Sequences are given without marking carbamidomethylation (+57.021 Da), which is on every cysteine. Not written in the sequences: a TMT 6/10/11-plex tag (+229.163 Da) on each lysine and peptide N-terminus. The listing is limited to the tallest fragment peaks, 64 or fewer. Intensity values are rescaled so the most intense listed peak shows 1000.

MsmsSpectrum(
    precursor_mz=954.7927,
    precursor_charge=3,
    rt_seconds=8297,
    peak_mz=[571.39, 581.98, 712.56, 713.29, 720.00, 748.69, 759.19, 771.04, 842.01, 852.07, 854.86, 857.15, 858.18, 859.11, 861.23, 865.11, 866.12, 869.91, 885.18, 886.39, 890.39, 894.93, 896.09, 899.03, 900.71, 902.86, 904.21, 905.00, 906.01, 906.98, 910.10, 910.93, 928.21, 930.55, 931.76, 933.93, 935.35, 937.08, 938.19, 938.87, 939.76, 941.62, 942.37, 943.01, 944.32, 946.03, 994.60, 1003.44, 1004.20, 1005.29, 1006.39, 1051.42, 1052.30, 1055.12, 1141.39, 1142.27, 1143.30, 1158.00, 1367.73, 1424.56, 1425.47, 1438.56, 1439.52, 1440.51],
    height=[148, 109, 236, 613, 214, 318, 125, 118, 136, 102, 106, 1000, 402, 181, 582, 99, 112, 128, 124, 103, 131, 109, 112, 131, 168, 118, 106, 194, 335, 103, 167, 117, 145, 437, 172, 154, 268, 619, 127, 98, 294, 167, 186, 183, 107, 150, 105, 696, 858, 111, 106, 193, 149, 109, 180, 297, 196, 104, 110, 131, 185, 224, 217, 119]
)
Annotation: 771.04 (y7); 858.18 (y8 +S); 1141.39 (y10 +WP); 1424.56 (y13 +PGE); 713.29 (y13²⁺); 748.69 (y14²⁺ +A); 904.21 (y17²⁺ +SPQ); 1003.44 (y19²⁺ +PT); 857.15 (b5); 1142.27 (b8 +PTS); 1438.56 (b11 +PQA); 759.19 (b5-H3PO4 or b12-H2O²⁺); 861.23 (b14²⁺ or y16²⁺); 859.11 (y8 iso1); 1143.30 (b8 iso1); 1439.52 (b11 iso1)
Candidate sequences:
#1 SM[Oxidation]S[Phospho]LIPTSPQAPGEWPSPEELGAR (75%)
#2 S[Phospho]M[Oxidation]SLIPTSPQAPGEWPSPEELGAR (15%)
Observed mass: 2861.356 Da

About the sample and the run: The sample was obtained from Mus musculus. Recorded for this sample: strain: Collaborative Cross strains (mixed in multiplex); material: liver; treatment: fasted 6 hours; extract: Fe-NTA phosphopeptide enrichment; multiplexed samples: male and female mice of 58 Collaborative Cross strains plus pooled reference. Digested with trypsin. Spectra were acquired by CID fragmentation. MS2 resolution: low (0.5 m/z tolerance).